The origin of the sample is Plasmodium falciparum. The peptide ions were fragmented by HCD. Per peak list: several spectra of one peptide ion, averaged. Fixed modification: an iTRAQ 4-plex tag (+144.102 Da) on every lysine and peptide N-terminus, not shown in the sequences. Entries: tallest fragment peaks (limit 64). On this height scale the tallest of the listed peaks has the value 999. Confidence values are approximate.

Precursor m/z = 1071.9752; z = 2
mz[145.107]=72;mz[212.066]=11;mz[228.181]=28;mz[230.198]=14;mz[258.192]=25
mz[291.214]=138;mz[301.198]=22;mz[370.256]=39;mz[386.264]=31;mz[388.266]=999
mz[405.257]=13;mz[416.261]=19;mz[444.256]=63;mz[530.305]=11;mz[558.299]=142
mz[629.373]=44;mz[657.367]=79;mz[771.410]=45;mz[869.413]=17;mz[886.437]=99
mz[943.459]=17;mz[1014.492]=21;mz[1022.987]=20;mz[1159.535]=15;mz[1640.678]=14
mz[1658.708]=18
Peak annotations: y1 +K (291.214), y2 +P (388.266), b1 +L (258.192), b3 +GE (444.256), b4 +N (558.299), b5 +V (657.367), b6 +N (771.410), b7 +D (886.437), b8 +G (943.459), b9 +A (1014.492), y2-H2O (370.256), y10-H3PO4 (1159.535), b7-NH3 (869.413), a1 (230.198), a3 (416.261), a4 (530.305), a5 (629.373), p-H3PO4²⁺ (1022.987), cleaved tag (145.107)
Likeliest peptide: LGENVNDGAS(ph)ENSEDPK [50%]; alternatively LGENVNDGASENS(ph)EDPK [50%]
Too few site-determining ions to place the modification firmly.